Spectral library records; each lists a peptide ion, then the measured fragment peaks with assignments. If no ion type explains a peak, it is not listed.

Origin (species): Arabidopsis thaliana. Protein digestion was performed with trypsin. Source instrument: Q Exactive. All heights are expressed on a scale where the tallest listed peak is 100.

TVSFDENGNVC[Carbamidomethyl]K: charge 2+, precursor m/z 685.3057
120.081 <1> [imm. F]; 129.102 <10> [y(1)-18]; 130.086 <3> [y(1)-17]; 147.113 <5> [y(1)]; 173.128 <100> [a(2)]; 201.123 <32> [b(2)]; 207.112 <15> [int SF-28]; 235.107 <5> [int SF]
270.144 <5> [b(3)-18]; 288.154 <7> [b(3)]; 307.144 <15> [y(2)]; 350.133 <4> [int SFD]; 406.211 <6> [y(3)]; 520.252 <2> [y(4)]; 577.273 <8> [y(5)]; 674.290 <1> [y(6)-17]
691.316 <8> [y(6)]; 802.344 <1> [y(7)-18]; 803.335 <1> [y(7)-17]; 820.362 <10> [y(7)]; 935.388 <23> [y(8)]; 1082.457 <11> [y(9)]; 1169.489 <46> [y(10)]
Confidence: very high

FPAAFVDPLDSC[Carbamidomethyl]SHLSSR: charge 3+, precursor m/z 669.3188
175.118 <15> [y(1)]; 217.133 <39> [a(2)]; 240.133 <51> [int PAA]; 245.127 <59> [b(2)]; 290.149 <19> [int AAF]; 326.170 <15> [int DPL]; 349.180 <16> [y(3)]; 387.200 <48> [b(4)]
462.265 <21> [y(4)]; 601.292 <19> [int PAAFVD]; 629.794 <100> [y(11)^2+]; 686.355 <13> [y(6)]; 687.304 <43> [y(12)^2+]; 810.379 <13> [y(14)^2+]; 881.420 <15> [y(16)^2+]; 933.417 <33> [y(8)]
1048.443 <61> [y(9)]; 1258.580 <60> [y(11)]; 1373.608 <20> [y(12)]
Confidence: very high

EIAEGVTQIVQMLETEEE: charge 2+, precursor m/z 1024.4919
148.060 <22> [y(1)]; 201.087 <9> [int AE]; 203.103 <5> [int ET-28]; 213.087 <17> [int ET-18]; 215.140 <5> [a(2)]; 228.134 <7> [int VQ]; 231.098 <33> [int ET]; 243.134 <24> [b(2)]
245.132 <6> [int ML]; 258.109 <17> [int AEG]; 259.092 <100> [y(2)-18]; 277.103 <36> [y(2)]; 314.169 <6> [b(3)]; 342.130 <23> [int ETE-18]; 343.196 <5> [int TQI]; 356.161 <5> [int MLE-18]
357.175 <8> [int AEGV]; 360.139 <31> [int ETE]; 374.174 <8> [int MLE]; 388.134 <9> [y(3)-18]; 425.203 <5> [b(4)-18]; 442.268 <7> [int VTQI]; 472.256 <6> [int IVQM]; 482.221 <8> [b(5)-18]
489.184 <15> [y(4)-18]; 500.237 <6> [b(5)]; 507.194 <26> [y(4)]; 571.308 <21> [a(6)]; 581.292 <18> [b(6)-18]; 599.304 <18> [b(6)]; 682.345 <8> [b(7)-18]; 700.343 <6> [b(7)]
810.401 <8> [b(8)-18]; 828.413 <24> [b(8)]; 923.483 <15> [b(9)-18]; 941.495 <37> [b(9)]; 1040.561 <17> [b(10)]; 1299.658 <20> [b(12)]
Confidence: very high

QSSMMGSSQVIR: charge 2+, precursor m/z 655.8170
101.071 <28> [a(1)]; 104.053 <10> [imm. M]; 175.119 <13> [y(1)]; 216.098 <25> [b(2)]; 288.200 <7> [y(2)]; 602.361 <10> [y(5)]; 646.810 <67> [parent-18^2+]; 689.391 <8> [y(6)]
746.414 <100> [y(7)]; 877.459 <68> [y(8)]; 1095.510 <35> [y(10)]
Confidence: high